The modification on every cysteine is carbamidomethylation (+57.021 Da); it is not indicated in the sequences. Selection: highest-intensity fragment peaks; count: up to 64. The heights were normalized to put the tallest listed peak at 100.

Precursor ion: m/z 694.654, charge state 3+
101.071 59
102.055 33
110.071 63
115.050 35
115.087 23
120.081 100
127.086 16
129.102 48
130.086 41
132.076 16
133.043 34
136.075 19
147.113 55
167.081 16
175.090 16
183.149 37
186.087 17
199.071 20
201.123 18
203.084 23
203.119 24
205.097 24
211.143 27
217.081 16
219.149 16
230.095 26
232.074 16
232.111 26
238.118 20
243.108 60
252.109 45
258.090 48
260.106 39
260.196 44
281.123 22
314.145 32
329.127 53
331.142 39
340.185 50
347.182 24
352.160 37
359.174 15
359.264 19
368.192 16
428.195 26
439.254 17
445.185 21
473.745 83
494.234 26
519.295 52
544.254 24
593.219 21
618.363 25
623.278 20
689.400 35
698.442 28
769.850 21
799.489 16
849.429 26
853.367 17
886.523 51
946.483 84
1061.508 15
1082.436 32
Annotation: immonium Q 101.071, immonium E 102.055, b2 115.050, immonium F 120.081, y1-H2O 129.102, y1-NH3 130.086, immonium C(cam) 133.043, y1 147.113, b3 243.108, y2 260.196, b4 314.145, int PCA 329.127, int QAM 331.142, int VCV 359.174, y3 359.264, int PCAV 428.195, b5 445.185, y8 2+ 473.745, y4 519.295, b6 544.254, y5 618.363, y6 689.400, y14 2+ 769.850, y7 849.429, y8 946.483, y9 1061.508
Match: GGQAMVFGGSEDPCAVCVLK, probability 99%
Theoretical neutral mass: 2080.9380 Da; Intensity explained: 52%; Bond coverage: 14 of 19; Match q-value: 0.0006; Protein match: Macrophage migration inhibitory factor homolog (Bm1_28435, P91850); Observed mass: 2080.940 Da; Termini: one end was not made by the enzyme; Stretches of unproven order: F7-E11

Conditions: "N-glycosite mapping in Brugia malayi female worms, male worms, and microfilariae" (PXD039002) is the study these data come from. Organism of origin: Brugia malayi. The sample: material: microfilariae; time: microfilariae; treatment: PNGase F deglycosylation in 18O water; extract: total tryptic peptides (no enrichment). Protease used: trypsin. Instrument and fragmentation method: Q Exactive, HCD.